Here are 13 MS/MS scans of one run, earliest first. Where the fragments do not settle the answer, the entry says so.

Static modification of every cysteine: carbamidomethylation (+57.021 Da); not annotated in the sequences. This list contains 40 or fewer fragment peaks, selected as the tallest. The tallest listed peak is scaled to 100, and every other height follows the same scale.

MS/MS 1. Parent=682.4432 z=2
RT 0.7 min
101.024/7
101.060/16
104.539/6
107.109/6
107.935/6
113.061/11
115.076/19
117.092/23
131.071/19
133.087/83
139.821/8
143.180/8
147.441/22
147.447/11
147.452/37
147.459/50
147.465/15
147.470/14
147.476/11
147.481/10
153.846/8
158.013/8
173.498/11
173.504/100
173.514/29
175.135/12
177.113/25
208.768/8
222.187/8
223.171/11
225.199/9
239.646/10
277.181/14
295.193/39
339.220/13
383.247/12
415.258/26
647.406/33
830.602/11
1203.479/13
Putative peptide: not identified

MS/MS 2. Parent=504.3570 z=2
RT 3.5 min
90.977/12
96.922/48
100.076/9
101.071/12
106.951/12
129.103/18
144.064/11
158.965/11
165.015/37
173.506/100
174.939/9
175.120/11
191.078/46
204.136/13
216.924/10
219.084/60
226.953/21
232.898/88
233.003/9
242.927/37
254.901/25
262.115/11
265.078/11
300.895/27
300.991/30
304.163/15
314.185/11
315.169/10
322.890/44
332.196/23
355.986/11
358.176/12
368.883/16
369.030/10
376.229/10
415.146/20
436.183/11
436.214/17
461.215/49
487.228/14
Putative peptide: no confident match

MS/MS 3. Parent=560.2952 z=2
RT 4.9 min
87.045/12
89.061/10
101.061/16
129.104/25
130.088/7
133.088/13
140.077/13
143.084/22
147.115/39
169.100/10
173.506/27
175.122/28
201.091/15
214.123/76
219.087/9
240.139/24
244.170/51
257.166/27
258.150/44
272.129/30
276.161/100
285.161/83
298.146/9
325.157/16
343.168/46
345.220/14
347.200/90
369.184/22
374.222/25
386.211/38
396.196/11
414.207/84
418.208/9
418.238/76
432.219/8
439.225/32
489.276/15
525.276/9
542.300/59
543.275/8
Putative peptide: unassigned

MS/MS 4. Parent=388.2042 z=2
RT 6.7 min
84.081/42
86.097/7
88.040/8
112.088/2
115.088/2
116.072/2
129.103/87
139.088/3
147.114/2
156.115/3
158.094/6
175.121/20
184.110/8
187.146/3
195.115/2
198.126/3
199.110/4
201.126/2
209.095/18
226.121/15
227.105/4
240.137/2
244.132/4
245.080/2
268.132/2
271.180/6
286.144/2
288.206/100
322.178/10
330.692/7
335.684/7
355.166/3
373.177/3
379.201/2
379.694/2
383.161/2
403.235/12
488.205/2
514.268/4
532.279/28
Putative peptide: ISGDDIR (tentative, 40%)
Peak labels:
| m/z | ion |
|---|---|
| 288.206 | y2 |
| 175.121 | y1 |
| 403.235 | y3 |
| 88.040 | imm D |
| 86.097 | imm L/I |
| 271.180 | y2-NH3 |
| 158.094 | y1-NH3 |
| 373.177 | b4 |
| 355.166 | b4-H2O |
| 379.201 | precursor-H2O++ |
| 240.137 | b3-H2O |
| 112.088 | imm R-NH3 |
| 488.205 | b5 |
| 201.126 | b2 |
| 379.694 | precursor-NH3++ |

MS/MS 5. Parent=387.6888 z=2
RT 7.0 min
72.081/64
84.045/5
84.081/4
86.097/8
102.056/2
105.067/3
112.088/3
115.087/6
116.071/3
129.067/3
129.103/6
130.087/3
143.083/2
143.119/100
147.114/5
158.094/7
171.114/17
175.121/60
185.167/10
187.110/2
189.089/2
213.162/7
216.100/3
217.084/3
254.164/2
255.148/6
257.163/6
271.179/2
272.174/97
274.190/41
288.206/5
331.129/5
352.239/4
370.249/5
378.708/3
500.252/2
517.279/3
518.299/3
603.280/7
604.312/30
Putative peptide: no confident match

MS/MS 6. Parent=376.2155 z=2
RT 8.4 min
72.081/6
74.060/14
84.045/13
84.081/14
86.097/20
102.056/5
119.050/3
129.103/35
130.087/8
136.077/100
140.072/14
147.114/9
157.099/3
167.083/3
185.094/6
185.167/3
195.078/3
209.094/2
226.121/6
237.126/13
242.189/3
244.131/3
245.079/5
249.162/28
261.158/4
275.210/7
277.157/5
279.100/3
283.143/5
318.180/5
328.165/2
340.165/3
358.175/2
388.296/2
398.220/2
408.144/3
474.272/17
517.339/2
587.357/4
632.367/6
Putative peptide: unknown

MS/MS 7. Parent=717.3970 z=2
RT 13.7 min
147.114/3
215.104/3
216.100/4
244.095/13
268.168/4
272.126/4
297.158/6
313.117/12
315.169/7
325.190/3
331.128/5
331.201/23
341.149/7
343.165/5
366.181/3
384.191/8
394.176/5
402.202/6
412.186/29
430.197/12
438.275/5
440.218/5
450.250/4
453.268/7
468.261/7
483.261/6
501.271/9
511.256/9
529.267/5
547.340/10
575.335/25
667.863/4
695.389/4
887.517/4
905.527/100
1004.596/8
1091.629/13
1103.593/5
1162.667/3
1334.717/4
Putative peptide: unassigned

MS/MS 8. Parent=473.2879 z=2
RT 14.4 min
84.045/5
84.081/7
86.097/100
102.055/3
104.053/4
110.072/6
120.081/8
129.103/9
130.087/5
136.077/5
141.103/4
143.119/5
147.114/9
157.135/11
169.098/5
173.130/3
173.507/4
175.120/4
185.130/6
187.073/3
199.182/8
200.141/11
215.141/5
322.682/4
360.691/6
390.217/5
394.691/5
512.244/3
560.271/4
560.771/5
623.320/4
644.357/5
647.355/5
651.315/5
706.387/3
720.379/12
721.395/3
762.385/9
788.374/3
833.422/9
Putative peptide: unassigned

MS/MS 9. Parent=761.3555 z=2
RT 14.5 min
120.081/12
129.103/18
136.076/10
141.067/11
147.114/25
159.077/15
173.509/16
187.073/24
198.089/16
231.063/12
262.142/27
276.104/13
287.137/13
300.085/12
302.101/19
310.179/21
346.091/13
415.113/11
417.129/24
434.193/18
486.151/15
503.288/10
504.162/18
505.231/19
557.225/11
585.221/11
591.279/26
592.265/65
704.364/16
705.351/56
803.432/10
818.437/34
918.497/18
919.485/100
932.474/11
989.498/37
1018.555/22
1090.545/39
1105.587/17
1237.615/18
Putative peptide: KDESDSENDIEIK (tentative, 60%)
Peak labels:
| m/z | ion |
|---|---|
| 147.114 | y1 |
| 129.103 | y1-H2O |
| 557.225 | b5-H2O |

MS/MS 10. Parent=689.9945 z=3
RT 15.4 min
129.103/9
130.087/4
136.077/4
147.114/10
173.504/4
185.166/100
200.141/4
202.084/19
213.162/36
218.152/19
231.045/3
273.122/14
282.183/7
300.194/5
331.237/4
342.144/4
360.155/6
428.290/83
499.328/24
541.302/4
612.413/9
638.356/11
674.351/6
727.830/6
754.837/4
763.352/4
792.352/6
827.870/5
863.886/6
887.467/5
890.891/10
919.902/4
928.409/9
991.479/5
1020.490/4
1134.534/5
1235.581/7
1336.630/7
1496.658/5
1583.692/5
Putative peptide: no confident match

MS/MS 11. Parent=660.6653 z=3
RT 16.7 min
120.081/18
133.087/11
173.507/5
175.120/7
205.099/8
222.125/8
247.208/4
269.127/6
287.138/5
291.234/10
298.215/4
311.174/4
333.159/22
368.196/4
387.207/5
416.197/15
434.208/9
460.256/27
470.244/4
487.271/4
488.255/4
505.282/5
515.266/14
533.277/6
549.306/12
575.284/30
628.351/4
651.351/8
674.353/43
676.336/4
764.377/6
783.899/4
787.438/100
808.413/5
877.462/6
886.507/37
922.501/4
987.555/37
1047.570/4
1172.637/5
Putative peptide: unknown

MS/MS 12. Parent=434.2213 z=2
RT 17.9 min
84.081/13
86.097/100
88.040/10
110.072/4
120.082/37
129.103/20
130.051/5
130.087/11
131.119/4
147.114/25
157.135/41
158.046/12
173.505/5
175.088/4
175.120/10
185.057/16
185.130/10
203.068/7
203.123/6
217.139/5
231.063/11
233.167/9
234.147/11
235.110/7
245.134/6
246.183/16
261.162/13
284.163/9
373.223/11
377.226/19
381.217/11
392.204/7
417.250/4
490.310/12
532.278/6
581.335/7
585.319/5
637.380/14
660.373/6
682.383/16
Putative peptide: unidentified

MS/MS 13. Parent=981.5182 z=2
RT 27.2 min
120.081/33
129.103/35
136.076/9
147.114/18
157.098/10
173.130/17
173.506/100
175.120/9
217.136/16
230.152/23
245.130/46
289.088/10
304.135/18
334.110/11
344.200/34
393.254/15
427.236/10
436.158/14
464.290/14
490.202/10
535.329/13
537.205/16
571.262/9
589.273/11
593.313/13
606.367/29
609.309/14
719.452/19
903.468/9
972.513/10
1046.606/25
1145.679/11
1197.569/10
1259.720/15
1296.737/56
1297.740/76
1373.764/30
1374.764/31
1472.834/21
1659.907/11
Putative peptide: unidentified

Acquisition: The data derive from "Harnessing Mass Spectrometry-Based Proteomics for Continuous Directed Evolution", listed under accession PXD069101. Sample: Saccharomyces cerevisiae. The sample: method: nano C18 LC, Orbitrap Fusion DDA, label-free. The proteins underwent trypsin digestion. Fragmentation by HCD.